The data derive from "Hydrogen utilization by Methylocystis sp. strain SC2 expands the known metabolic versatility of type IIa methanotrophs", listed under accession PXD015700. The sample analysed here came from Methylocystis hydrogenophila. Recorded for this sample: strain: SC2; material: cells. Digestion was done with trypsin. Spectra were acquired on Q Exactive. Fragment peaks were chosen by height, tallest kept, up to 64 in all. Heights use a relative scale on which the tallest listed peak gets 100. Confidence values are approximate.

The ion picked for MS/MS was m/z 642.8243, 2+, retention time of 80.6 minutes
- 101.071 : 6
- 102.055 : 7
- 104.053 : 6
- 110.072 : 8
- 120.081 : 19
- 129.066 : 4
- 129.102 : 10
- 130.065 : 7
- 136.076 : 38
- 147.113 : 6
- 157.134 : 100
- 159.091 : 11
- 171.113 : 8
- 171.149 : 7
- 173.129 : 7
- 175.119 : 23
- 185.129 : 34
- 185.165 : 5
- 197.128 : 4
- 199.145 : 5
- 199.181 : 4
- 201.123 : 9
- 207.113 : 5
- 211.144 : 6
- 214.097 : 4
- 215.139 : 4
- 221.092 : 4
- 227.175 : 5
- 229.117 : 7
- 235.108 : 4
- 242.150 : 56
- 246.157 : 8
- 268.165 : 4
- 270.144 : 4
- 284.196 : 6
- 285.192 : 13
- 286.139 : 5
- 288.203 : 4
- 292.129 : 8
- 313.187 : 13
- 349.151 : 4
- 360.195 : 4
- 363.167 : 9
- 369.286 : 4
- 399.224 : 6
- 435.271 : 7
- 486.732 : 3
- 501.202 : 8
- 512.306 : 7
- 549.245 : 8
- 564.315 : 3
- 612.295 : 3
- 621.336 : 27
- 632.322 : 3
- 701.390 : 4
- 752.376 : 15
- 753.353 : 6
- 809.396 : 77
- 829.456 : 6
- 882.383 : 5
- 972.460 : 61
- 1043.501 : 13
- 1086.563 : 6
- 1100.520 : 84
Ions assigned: 101.071 int GA-CO; 102.055 imm E; 104.053 imm M; 120.081 imm F; 129.066 int GA; 136.076 imm Y; 157.134 a2; 171.113 int IG; 175.119 y1; 185.129 b2; 207.113 int AY-CO; 221.092 int YG; 235.108 int AY; 242.150 b3; 285.192 a4; 288.203 y2; 292.129 int GAY; 313.187 b4; 349.151 int GAYG; 435.271 y3; 486.732 y8 2+; 564.315 y4; 621.336 y5; 752.376 y6; 809.396 y7; 972.460 y8; 1043.501 y9; 1100.520 y10
Suggested sequence: AIGAYGMGEFLR
Assignment confidence: 99%
Molecular formula: C58H89N15O16S; Calculated mass: 1283.6332 Da; Mass error: +0.6 ppm; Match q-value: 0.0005; Neutral mass: 1283.634 Da